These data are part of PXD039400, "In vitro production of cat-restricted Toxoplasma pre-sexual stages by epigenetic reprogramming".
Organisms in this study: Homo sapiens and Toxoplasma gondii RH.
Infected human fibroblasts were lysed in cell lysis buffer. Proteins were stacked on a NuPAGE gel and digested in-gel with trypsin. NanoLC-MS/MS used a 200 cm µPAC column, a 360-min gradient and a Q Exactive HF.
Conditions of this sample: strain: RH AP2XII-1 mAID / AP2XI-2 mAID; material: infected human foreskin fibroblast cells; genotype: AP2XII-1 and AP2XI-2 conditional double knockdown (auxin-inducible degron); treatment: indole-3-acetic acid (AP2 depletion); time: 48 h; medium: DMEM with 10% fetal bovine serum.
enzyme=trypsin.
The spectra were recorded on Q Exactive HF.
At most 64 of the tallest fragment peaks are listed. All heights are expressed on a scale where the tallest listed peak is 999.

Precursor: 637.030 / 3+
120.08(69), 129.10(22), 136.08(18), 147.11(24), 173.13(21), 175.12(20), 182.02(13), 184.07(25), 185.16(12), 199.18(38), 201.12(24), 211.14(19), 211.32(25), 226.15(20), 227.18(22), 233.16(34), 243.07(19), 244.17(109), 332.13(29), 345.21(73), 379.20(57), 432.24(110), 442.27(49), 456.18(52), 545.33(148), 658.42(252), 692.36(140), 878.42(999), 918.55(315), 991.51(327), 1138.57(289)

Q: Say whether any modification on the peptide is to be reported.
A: No, none to report.

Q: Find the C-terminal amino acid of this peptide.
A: Lysine, K.

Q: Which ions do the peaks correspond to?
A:
147.11: y1
244.17: y2
345.21: y3
432.24: y4
545.33: y5
658.42: y6
918.55: y8
692.36: b6
878.42: b8
991.51: b9
1138.57: b10
129.10: y1-H2O
226.15: y2-H2O
173.13: internal SL-CO
199.18: internal LL-CO
201.12: internal SL
227.18: internal LL
120.08: imm F

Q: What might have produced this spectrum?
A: KESFSLADIFLLLSTPK
Posterior probability: 0.99
Alternatives: n/a

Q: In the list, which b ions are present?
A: b6, b8, b9 and b10.

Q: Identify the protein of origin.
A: RNA polymerase II accessory factor CDC73 (BN1205_107660, B6KRB0, Toxoplasma gondii), residues 101 to 117.

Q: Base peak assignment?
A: The signal at m/z 878.42 corresponds to b8, namely the first 8 residues (KESFSLAD), charge 1+.